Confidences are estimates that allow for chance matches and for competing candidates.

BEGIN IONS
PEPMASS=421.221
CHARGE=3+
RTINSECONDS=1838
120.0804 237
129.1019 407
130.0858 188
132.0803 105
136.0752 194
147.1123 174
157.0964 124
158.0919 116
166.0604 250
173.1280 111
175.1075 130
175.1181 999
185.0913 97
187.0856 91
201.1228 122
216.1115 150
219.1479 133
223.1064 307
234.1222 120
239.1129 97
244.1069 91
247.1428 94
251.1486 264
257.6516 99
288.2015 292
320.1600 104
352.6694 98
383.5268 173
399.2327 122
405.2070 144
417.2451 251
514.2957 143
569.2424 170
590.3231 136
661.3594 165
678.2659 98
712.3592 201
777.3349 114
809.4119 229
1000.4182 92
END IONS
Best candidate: IHTTPD(-h2o)TPEIR, probability 55%; else IHTTPDT(-h2o)PEIR, probability 30%
The doubt is over which residue is modified.
Protein match: Nebulin (Neb, A0A571BF58)
Position in protein: 5756-5766
Organism: Mus musculus
Interpreted peaks (best match):
- 175.1181: y1
- 288.2015: y2
- 417.2451: y3
- 514.2957: y4
- 257.6516: y4^2
- 712.3592: y6
- 809.4119: y7
- 405.2070: y7^2
- 383.5268: y10^3
- 251.1486: b2
- 158.0919: y1-NH3
- 399.2327: y3-H2O

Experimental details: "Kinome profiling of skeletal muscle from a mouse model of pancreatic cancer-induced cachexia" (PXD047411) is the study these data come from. Taxon: Mus musculus. Sample conditions: strain: C57BL/6J; material: quadriceps muscle; extract: multiplexed kinase inhibitor bead enrichment. Peptides were generated by digestion with trypsin. Peptides were fragmented with HCD and the spectra were recorded on Q Exactive HF.